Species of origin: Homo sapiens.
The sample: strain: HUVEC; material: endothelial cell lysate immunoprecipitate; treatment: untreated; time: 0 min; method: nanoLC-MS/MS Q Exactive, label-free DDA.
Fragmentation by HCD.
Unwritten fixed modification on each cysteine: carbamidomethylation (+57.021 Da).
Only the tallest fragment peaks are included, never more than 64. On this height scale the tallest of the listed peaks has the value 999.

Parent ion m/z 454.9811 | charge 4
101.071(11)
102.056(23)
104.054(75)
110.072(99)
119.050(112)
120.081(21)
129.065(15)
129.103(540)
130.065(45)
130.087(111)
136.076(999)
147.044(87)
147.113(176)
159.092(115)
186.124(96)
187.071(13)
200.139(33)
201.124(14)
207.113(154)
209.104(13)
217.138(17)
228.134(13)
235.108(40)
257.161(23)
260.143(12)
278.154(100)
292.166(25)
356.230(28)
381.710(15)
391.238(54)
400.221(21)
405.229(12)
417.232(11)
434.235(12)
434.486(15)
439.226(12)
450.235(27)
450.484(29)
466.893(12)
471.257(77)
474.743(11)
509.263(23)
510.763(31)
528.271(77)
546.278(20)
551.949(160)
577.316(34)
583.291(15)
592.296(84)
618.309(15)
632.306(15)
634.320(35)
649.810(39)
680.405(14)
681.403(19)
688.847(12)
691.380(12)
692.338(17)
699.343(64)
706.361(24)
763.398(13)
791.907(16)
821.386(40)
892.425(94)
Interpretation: YAGKVDYKADEWLMK [0.99]
Modifications: none
Calculated monoisotopic mass: 1815.8866 Da
Precursor error: +4.8 ppm
Share of listed intensity explained: 81%
Bonds covered: 14 of 14
Observed mass: 1815.895 Da
Order not shown by the fragments: none
Ions assigned: 147.113 y1 | 278.154 y2 | 391.238 y3 | 577.316 y4 | 706.361 y5 | 821.386 y6 | 892.425 y7 | 510.763 y8++ | 592.296 y9++ | 649.810 y10++ | 699.343 y11++ | 763.398 y12++ | 509.263 y12+++ | 791.907 y13++ | 528.271 y13+++ | 551.949 y14+++ | 235.108 b2 | 634.320 b6 | 129.103 y1-H2O | 130.087 y1-NH3 | 260.143 y2-H2O | 583.291 y9-H2O++ | 207.113 a2 | 101.071 int AG-CO | 129.065 int AG | 186.124 int GK | 187.071 int AD | 200.139 int KA | 257.161 int AGK | 292.166 int YK | 356.230 int AGKV | 400.221 int GKVD | 102.056 imm(E) | 104.054 imm(M) | 136.076 imm(Y) | 159.092 imm(W)